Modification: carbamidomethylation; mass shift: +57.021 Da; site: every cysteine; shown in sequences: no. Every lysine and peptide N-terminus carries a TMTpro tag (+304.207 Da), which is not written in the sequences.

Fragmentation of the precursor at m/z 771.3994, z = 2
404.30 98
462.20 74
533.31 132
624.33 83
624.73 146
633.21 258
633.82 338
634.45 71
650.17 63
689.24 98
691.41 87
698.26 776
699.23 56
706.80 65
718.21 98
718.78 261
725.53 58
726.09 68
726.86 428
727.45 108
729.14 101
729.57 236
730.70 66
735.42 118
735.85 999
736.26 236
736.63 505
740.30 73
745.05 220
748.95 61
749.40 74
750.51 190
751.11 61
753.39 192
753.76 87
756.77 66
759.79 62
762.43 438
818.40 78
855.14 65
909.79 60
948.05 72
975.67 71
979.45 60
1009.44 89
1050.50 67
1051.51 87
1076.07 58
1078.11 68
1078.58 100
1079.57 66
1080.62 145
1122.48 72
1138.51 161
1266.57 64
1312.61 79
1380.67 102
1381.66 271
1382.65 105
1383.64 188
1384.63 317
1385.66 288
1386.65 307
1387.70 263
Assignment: VETGPYEWTR (probable, 90%)
Mass error: -0.3 ppm | Explained intensity: 15% | Cleavages seen: 5 of 9 | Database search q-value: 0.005 | Protein match: Uncharacterized protein (KY5_1857c, A0A291Q5V9) | Residues: 94-103 | Neutral mass: 1540.784 Da
Peak labels: 462.20 -> y3, 1009.44 -> y8, 1138.51 -> y9, 404.30 -> b1, 533.31 -> b2, 691.41 -> b4, 1080.62 -> b7, 1266.57 -> b8, 736.26 -> y5-H2O, 762.43 -> prec-H2O 2+

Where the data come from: Sample species: Streptomyces formicae. The sample: material: whole-cell biomass; medium: SFM agar; time: 5 days growth. The peptides result from digestion with trypsin. The measurements used Orbitrap Eclipse as the mass spectrometer and CID for fragmentation. Fragment tolerance: 0.5 m/z.